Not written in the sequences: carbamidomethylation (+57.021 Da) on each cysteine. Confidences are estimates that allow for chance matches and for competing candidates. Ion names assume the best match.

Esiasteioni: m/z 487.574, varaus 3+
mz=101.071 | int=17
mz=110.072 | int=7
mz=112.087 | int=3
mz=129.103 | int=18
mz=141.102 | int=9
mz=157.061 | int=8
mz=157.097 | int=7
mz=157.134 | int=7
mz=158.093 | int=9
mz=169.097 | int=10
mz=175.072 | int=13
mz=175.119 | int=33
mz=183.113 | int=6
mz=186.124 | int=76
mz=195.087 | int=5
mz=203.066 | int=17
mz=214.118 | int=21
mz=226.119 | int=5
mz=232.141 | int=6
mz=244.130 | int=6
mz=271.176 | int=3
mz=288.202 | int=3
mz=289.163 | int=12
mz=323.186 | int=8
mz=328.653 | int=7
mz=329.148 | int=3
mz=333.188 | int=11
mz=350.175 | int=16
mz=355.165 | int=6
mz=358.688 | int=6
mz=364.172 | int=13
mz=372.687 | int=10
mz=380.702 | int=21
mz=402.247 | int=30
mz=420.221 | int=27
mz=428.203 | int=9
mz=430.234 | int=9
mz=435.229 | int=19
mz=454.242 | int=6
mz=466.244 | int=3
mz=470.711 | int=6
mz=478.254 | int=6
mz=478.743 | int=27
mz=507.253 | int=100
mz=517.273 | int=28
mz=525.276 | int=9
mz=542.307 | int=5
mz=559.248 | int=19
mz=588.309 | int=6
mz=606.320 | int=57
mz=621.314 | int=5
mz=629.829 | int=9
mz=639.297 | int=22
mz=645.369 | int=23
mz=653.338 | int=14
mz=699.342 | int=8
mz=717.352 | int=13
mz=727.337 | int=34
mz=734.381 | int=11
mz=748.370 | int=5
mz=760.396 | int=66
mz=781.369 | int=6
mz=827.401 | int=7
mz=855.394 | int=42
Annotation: Q immonium 101.07 | R-NH3 immonium 112.09 | internal-PA-CO 141.10 | y(1)-NH3 158.09 | internal-PA 169.10 | a(2) 175.07 | y(1) 175.12 | b(2) 203.07 | y(2) 232.14 | b(6)²⁺ 328.65 | y(3) 333.19 | b(7)-H2O²⁺ 355.17 | y(7)-H2O²⁺ 358.69 | b(7)²⁺ 364.17 | y(4) 420.22 | b(8)²⁺ 428.20 | internal-AREP 454.24 | y(5) 507.25 | b(5) 559.25 | y(6)-H2O 588.31 | y(6) 606.32 | y(12)-NH3²⁺ 621.31 | y(12)²⁺ 629.83 | a(7) 699.34 | y(7)-NH3 717.35 | b(7) 727.34 | y(7) 734.38 | a(8) 827.40 | b(8) 855.39
Putative IDs: {"SDAREPAQVSSTGR": 0.99}
Theoretical neutral mass: 1459.7015 Da; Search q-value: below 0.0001; From protein: Cobalamin biosynthesis protein COBIJ (cobI, Q0RNA7); Taxon: Frankia alni; Neutral mass: 1459.700 Da; Stretches of unproven order: S1-D2, A3-E5
Likely co-fragmented peptide: NVDKDLGGR (2+, m/z 487.26): b(2) 214.12 | y(3) 289.16 | b(3) 329.15 | y(4) 402.25 | y(5) 517.27 | y(6) 645.37 | y(7) 760.40

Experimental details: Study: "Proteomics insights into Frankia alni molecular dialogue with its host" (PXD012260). This sample is of Frankia alni ACN14a origin. Sample conditions: strain: ACN14a. Protease used: trypsin. The instrument used was Q Exactive.